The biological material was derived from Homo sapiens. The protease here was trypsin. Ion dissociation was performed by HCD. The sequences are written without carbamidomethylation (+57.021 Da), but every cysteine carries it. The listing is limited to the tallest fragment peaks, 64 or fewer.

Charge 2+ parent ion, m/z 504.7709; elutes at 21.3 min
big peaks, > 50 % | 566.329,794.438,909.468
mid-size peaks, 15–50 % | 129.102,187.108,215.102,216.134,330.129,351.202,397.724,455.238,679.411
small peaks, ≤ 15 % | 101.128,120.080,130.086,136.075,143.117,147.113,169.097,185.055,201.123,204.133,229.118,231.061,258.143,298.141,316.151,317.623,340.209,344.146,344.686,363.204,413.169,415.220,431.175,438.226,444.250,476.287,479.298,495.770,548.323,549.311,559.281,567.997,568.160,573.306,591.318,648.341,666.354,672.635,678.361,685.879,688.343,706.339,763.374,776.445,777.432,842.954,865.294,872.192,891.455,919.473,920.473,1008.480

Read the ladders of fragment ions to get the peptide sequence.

With a charge of 2+, the precursor at m/z 504.7709 amounts to 1007.527 Da as a neutral molecule.

The y series goes from the C-terminus, and its starting value is water plus a proton (19.018):
y1 147.113: +128.095 = K
y2 204.133: +57.020 = G
y3 351.202: +147.069 = F
y4 479.298: +128.096 = K
y5 566.329: +87.031 = S
y6 679.411: +113.082 = L/I
y7 794.438: +115.027 = D
y8 909.468: +115.030 = D
From: last y ion; to: whole peptide (MH+); difference: 99.07 = V

Stepping through the b ions from the N-terminus, beginning from a proton (1.007):
b2 215.102: +214.095 = perhaps D + V (order unknown)
b3 330.129: +115.027 = D

Spectrum assigned to VDDLSKFGK (calc. 1007.529 Da). Telling L from I takes more than these masses.

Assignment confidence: 0.99
Ions assigned: 147.113 y1, 204.133 y2, 351.202 y3, 479.298 y4, 566.329 y5, 679.411 y6, 340.209 y6²⁺, 794.438 y7, 397.724 y7²⁺, 909.468 y8, 455.238 y8²⁺, 215.102 b2, 330.129 b3, 129.102 y1-H2O, 130.086 y1-NH3, 548.323 y5-H2O, 891.455 y8-H2O, 187.108 a2, 495.770 precursor-H2O²⁺, 201.123 internal LS, 216.134 internal SK, 229.118 internal DL, 231.061 internal DD, 298.141 internal DLS-H2O, 316.151 internal DLS, 344.146 internal DDL, 363.204 internal SKF, 431.175 internal DDLS, 476.287 internal LSKF, 120.080 immonium F